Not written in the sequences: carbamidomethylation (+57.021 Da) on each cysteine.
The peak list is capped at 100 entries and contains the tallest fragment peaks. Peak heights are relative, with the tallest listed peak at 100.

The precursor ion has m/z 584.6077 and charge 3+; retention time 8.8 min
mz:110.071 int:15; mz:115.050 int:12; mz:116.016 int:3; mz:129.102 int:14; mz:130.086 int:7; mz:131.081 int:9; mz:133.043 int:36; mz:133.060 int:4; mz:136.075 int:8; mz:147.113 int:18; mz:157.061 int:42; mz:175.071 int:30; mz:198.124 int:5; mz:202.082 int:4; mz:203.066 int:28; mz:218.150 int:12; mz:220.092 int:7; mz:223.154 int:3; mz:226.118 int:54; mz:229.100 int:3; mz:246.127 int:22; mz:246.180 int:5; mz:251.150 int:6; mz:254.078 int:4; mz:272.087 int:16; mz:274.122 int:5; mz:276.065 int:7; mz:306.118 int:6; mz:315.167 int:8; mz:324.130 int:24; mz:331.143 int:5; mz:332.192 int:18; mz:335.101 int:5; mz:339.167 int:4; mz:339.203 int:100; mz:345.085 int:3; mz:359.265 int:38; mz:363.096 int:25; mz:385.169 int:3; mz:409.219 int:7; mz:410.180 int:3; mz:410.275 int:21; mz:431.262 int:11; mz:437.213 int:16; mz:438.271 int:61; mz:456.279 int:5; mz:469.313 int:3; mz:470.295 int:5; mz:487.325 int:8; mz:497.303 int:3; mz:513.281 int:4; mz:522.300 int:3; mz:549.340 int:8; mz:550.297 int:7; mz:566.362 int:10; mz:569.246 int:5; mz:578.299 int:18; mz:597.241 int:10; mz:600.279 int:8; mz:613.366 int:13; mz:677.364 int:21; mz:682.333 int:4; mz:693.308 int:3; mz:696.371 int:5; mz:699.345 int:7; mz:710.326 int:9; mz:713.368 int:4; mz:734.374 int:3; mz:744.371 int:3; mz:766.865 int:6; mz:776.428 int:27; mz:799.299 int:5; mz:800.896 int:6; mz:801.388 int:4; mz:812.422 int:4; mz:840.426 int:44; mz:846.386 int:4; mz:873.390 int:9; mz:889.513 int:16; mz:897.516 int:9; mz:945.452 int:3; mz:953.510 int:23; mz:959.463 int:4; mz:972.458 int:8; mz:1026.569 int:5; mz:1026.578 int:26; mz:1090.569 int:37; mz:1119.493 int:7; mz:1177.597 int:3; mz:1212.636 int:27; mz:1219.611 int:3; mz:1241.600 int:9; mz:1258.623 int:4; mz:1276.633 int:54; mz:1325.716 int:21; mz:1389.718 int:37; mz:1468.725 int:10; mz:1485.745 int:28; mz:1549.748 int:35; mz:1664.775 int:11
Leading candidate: SDCLGEHLYVM[+15.9949]VNAK
Confidence: very high, 99%
Other possibilities: n/a
Mods: oxidation on M11
Elemental formula: C74H118N20O25S2
Calculated monoisotopic mass: 1750.8018 Da
Precursor mass error: -0.3 ppm
Bond coverage: 14 of 14
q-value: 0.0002
Neutral mass: 1750.801 Da
Order taken from the database: none
Peaks accounted for: y11 (1276.633) | y7 (840.426) | y12 (1389.718) | y9 (1090.569) | immonium C(cam) (133.043) | y13 (1549.748) | a2 (175.071) | y13-64 (1485.745) | b2 (203.066) | y11-64 (1212.636) | y7-64 (776.428) | b3 (363.096) | int. GEH (324.130) | y8 (953.510) | y6 (677.364) | y12-64 (1325.716) | y1 (147.113) | y3 (332.192) | y5 (578.299) | y8-64 (889.513) | int. LGEH (437.213) | immonium H (110.071) | y1-18 (129.102) | y6-64 (613.366) | y2 (218.150) | y14 (1664.775) | y4 (431.262) | immonium Y (136.075) | y3-17 (315.167) | y1-17 (130.086) | y13-17(2+) (766.865) | int. GEH-18 (306.118) | a3 (335.101) | y9-64 (1026.569) | int. CLG (331.143) | b7 (799.299) | y11-18 (1258.623) | int. HLYV (513.281) | b3-18 (345.085) | y10 (1219.611)

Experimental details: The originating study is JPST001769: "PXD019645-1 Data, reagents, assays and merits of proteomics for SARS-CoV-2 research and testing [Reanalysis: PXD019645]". Protease for the digest: trypsin. Instrument of acquisition: Orbitrap Fusion Lumos.